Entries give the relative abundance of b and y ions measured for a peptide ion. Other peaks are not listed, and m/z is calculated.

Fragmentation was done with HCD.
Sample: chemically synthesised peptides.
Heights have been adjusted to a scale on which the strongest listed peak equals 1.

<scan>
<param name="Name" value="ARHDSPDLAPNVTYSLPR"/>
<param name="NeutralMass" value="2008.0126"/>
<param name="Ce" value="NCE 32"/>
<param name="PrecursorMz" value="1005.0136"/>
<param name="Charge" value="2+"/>
<m_z>175.1190 228.1455 272.1717 365.2044 385.2558 472.2878 480.2314 482.2358 567.2634 587.7836 635.3511 637.3178 687.8417 736.3988 769.3734 779.3431 812.8893 835.4672 891.4445 892.4272 949.5101 963.4643 969.4951 1046.5629 1117.6000 1174.5599 1230.6841 1273.6284 1345.7111 1374.6760 1442.7638 1529.7958 1537.7394 1624.7714 1644.8228 1737.8555 1781.8817</m_z>
<y>0.06 0.19 0.18 0.09 0.03 0.03 1.00 0.05 0.13 0.03 0.04 0.05 0.03 0.05 0.02 0.80 0.05 0.02 0.10 0.11 0.02 0.23 0.01 0.22 0.14 0.03 0.63 0.02 0.04 0.02 0.20 0.46 0.01 0.02 0.05 0.04 0.06</y>
<annotation>"y1" "b2" "y2" "b3" "y3" "y4" "b4" "b9²⁺" "b5" "b11²⁺" "y5" "b12²⁺" "b13²⁺" "y6" "b14²⁺" "b7" "b15²⁺" "y7" "y16²⁺" "b8" "y8" "b9" "y17²⁺" "y9" "y10" "b11" "y11" "b12" "y12" "b13" "y13" "y14" "b14" "b15" "y15" "b16" "y16"</annotation>
</scan>

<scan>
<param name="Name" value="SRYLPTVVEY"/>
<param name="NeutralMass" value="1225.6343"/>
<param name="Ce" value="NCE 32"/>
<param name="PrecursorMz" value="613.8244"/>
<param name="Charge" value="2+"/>
<m_z>182.0812 244.1404 309.1739 311.1237 359.6978 407.2037 409.2320 410.1922 458.7662 520.2878 718.3882 817.4567 916.5251 1045.5676</m_z>
<y>0.37 0.02 0.01 0.06 0.03 0.03 0.08 0.02 0.03 0.16 0.36 1.00 0.52 0.24</y>
<annotation>"y1" "b2" "b5²⁺" "y2" "b6²⁺" "b3" "b7²⁺" "y3" "b8²⁺" "b4" "b6" "b7" "b8" "b9"</annotation>
</scan>

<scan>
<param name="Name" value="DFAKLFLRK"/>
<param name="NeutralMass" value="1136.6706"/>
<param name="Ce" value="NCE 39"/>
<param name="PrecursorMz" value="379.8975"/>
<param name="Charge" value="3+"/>
<m_z>147.1128 152.1106 263.1026 282.1868 303.2139 338.7289 402.7763 416.2980 438.2949 563.3664 676.4504 804.5454 875.5825</m_z>
<y>0.16 0.02 0.09 0.02 0.13 0.04 0.09 0.26 0.05 0.73 1.00 0.11 0.03</y>
<annotation>"y1" "y2²⁺" "b2" "y4²⁺" "y2" "y5²⁺" "y6²⁺" "y3" "y7²⁺" "y4" "y5" "y6" "y7"</annotation>
</scan>

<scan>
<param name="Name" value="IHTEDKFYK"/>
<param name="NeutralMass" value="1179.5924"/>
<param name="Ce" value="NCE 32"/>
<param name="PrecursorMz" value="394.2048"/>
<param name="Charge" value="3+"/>
<m_z>147.1128 229.1259 251.1503 293.1734 310.1761 350.6869 352.1979 415.2082 436.2191 457.2445 465.7320 481.2405 517.7507 534.2615 585.3395 596.2675 700.3665 724.3624 829.4091 930.4567</m_z>
<y>0.96 0.07 1.00 0.10 0.92 0.16 0.14 0.02 0.01 0.70 0.18 0.06 0.01 0.24 0.15 0.08 0.22 0.04 0.12 0.15</y>
<annotation>"y1" "y3²⁺" "b2" "y4²⁺" "y2" "y5²⁺" "b3" "y6²⁺" "b7²⁺" "y3" "y7²⁺" "b4" "b8²⁺" "y8²⁺" "y4" "b5" "y5" "b6" "y6" "y7"</annotation>
</scan>

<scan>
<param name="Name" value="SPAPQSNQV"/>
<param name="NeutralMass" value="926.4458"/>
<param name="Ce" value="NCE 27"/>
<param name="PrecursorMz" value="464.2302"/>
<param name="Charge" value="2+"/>
<m_z>118.0863 185.0921 246.1448 256.1292 447.2198 481.2405 568.2725 682.3155 810.3741</m_z>
<y>0.60 0.34 0.14 0.45 0.20 1.00 0.29 0.49 0.52</y>
<annotation>"y1" "b2" "y2" "b3" "y4" "b5" "b6" "b7" "b8"</annotation>
</scan>

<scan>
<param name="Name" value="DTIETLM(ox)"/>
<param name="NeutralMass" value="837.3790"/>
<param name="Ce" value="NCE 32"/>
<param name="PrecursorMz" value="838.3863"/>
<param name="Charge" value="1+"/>
<m_z>166.0532 217.0819 279.1373 330.1660 380.1850 459.2086 560.2562</m_z>
<y>1.00 0.17 0.47 0.19 0.16 0.17 0.11</y>
<annotation>"y1" "b2" "y2" "b3" "y3" "b4" "b5"</annotation>
</scan>

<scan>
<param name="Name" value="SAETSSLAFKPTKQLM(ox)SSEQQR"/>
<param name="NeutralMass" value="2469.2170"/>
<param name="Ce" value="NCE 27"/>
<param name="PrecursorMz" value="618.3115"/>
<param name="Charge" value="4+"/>
<m_z>159.0764 175.1190 288.1190 389.1667 431.2361 483.5769 497.7347 526.2753 560.2787 598.9771 625.8115 636.6718 647.3107 665.6824 694.6931 723.3562 724.8618 728.3757 734.3428 766.0424 771.3899 788.9092 795.0689 862.4434 881.3782 897.9620 954.5040 994.4622 998.0200 1041.5360 1122.5208</m_z>
<y>0.38 0.02 0.08 0.02 0.02 0.02 0.01 0.01 0.03 0.06 0.01 0.05 0.02 0.10 0.29 0.01 0.27 0.71 0.08 0.28 1.00 0.06 0.11 0.12 0.05 0.11 0.04 0.03 0.03 0.04 0.01</y>
<annotation>"b2" "y1" "b3" "b4" "y3" "y12³⁺" "y8²⁺" "y13³⁺" "y4" "y15³⁺" "y10²⁺" "y16³⁺" "y5" "y17³⁺" "y18³⁺" "b20³⁺" "y12²⁺" "y19³⁺" "y6" "b21³⁺" "y20³⁺" "y13²⁺" "y21³⁺" "y14²⁺" "y7" "y15²⁺" "y16²⁺" "y8" "y17²⁺" "y18²⁺" "y9"</annotation>
</scan>

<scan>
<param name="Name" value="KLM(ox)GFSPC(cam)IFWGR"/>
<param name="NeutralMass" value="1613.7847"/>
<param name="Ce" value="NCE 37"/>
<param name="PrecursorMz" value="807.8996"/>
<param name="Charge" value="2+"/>
<m_z>175.1190 232.1404 242.1863 389.2217 418.2197 468.2314 565.2881 678.3722 838.4028 935.4556 1022.4877 1169.5560 1226.5775 1373.6129</m_z>
<y>0.30 0.21 0.11 0.04 0.21 0.11 0.36 0.16 0.12 1.00 0.71 0.21 0.74 0.05</y>
<annotation>"y1" "y2" "b2" "b3" "y3" "y7²⁺" "y4" "y5" "y6" "y7" "y8" "y9" "y10" "y11"</annotation>
</scan>

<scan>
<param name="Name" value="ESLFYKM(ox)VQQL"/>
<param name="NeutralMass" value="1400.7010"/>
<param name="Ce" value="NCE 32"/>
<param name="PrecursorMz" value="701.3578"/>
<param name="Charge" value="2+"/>
<m_z>132.1019 217.0819 260.1605 330.1660 388.2191 458.2177 477.2344 487.2875 507.7519 536.7784 571.7812 634.3229 635.8105 640.2977 762.4178 768.3926 915.4280 925.4811 1014.4965 1072.5496 1142.5551 1185.6337 1270.6136</m_z>
<y>0.37 0.98 1.00 0.98 0.18 0.08 0.37 0.04 0.06 0.06 0.12 0.12 0.08 0.22 0.82 0.22 0.51 0.96 0.82 0.61 0.55 0.08 0.06</y>
<annotation>"y1" "b2" "y2" "b3" "y3" "b7²⁺" "b4" "y4" "b8²⁺" "y8²⁺" "b9²⁺" "y5" "b10²⁺" "b5" "y6" "b6" "b7" "y7" "b8" "y8" "b9" "y9" "b10"</annotation>
</scan>